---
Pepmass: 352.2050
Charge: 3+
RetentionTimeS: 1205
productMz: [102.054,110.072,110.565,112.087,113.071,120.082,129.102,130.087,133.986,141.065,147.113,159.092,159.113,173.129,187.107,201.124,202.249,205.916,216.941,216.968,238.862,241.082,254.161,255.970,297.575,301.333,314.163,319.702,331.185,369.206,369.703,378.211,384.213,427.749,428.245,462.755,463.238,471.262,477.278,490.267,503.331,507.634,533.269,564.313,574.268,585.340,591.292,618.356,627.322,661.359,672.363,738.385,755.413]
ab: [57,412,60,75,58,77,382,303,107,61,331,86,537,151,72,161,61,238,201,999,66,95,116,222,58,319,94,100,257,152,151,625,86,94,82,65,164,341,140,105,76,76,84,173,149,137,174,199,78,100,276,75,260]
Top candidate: LSVHDRSLK
Probability: 99%
Mods: none; Elemental formula: C45H79N15O14; Calculated mass: 1053.5931 Da; Explained intensity: 40%; Bond coverage: 6 of 8; Protein: Probable phospholipid-transporting ATPase IIA (Atp9a, O70228); Residues: 623-631; Taxon: Mus musculus
Explained peaks:
378.21,y6++
110.07,immonium H
129.10,y1-H2O+
471.26,y8++
147.11,y1+
130.09,y1-NH3+
755.41,y6+
618.36,y5+
201.12,b2+
369.21,y6-H2O++
369.70,y6-NH3++
173.13,a2+
427.75,y7++
503.33,y4+
738.39,y6-NH3+
112.09,immonium R-NH3
462.76,y8-NH3++

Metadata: Organism(s): Mus musculus. The sample: strain: C57BL/10J; extract: SDS lysate, MED FASP LysC and trypsin digest. Enzyme: trypsin. Measured on Q Exactive HF (HCD).